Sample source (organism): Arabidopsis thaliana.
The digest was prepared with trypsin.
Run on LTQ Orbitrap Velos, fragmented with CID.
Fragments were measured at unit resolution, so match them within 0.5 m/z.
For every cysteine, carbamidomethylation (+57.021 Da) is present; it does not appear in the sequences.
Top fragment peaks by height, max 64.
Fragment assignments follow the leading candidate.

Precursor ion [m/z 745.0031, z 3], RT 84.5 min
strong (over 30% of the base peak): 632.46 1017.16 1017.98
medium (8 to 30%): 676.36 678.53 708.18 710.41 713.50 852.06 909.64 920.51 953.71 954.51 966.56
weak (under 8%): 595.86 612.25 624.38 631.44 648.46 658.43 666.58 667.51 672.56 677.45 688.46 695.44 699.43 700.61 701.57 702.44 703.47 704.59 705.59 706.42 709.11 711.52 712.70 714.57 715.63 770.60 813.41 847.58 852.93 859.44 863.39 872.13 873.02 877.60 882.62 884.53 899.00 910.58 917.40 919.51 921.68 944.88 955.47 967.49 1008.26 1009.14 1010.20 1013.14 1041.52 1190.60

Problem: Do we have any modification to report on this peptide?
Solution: No modifications to list.

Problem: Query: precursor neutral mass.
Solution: (m/z − 1.00728) × 3 = 2231.987 Da.

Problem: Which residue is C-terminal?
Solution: K, that is, lysine.

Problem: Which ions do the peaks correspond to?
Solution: 624.38 = y6; 676.36 = b6-H2O; 678.53 = y17+++; 852.06 = y14++; 909.64 = y15++; 966.56 = y16++ or b17-H2O++; 1017.16 = y17++

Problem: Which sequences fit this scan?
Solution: TVTNDYDYCFSENGLVAHK
Match probability: 99%
Other candidates: nothing close

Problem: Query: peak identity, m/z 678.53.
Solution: m/z 678.53 = y17+++; the last 17 residues (TNDYDYCFSENGLVAHK), charge 3+.

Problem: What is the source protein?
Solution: Phosphomannomutase (PMM, O80840), residues 60 to 78 (not unique: other genes encoding it, 1).

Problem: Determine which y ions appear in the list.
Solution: y6, y14, y15 and y17.

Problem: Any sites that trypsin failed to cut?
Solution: No site was missed.